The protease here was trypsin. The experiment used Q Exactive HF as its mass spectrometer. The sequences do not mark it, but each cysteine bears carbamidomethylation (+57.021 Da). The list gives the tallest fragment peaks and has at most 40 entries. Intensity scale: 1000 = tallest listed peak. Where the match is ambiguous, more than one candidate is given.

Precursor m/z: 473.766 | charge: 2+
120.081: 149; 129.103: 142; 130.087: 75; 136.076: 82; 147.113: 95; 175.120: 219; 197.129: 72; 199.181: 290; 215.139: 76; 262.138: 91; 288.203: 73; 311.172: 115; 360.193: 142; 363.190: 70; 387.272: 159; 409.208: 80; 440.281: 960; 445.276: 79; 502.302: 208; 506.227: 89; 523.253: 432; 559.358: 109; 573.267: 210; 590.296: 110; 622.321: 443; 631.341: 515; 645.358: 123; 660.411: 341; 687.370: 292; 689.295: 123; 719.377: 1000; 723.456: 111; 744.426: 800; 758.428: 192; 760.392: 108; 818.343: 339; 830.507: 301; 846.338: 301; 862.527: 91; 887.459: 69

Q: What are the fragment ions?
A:
m/z 175.120: y1
m/z 288.203: y2
m/z 387.272: y3
m/z 502.302: y4
m/z 631.341: y5
m/z 744.426: y6

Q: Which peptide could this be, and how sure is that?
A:
1. TTLEDVLR (confidence 0.99)

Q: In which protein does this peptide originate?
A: Trichohyalin, putative (BN1205_066180, A0A0F7V743, Toxoplasma gondii), residues 842 to 849; it is shared, with other genes numbering 1.

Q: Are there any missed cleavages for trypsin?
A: No.

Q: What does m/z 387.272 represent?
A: m/z 387.272 represents y3, namely the last 3 residues (VLR), charge 1+.